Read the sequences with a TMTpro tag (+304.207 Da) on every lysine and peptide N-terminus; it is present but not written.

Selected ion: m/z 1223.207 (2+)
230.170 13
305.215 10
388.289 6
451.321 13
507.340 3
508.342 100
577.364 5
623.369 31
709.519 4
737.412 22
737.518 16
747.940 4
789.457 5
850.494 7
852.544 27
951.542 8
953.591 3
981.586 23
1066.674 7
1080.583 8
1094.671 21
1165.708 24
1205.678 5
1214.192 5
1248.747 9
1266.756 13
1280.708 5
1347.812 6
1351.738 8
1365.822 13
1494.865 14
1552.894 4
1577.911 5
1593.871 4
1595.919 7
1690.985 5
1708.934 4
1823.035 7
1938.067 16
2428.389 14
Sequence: KDEIATVETINN[+0.9840]GK
Match confidence: 99%
Theoretical neutral mass: 2444.3944 Da | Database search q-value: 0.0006 | Protein: 4-trimethylaminobutyraldehyde dehydrogenase (Aldh9a1, Q9JLJ2) | Location: 88-101 | Measured neutral mass: 2444.399 Da
Explained peaks: 305.215 = intact tag, 451.321 = y1, 508.342 = y2, 623.369 = y3, 709.519 = a1, 737.412 = y4, 737.518 = b1, 747.940 = b8 2+, 789.457 = b9-H2O 2+, 850.494 = y5, 852.544 = b2, 951.542 = y6, 953.591 = a3, 981.586 = b3, 1066.674 = a4, 1080.583 = y7, 1094.671 = b4, 1165.708 = b5, 1214.192 = precursor-H2O 2+, 1248.747 = b6-H2O, 1266.756 = b6, 1280.708 = y9, 1347.812 = b7-H2O, 1351.738 = y10, 1365.822 = b7, 1494.865 = b8, 1577.911 = b9-H2O, 1593.871 = y12, 1595.919 = b9, 1690.985 = b10-H2O, 1823.035 = b11, 1938.067 = b12

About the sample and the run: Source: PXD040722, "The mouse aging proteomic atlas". The biological material was derived from Mus musculus. Peptides were produced with trypsin as the protease. The measurements were made on Orbitrap Fusion Lumos.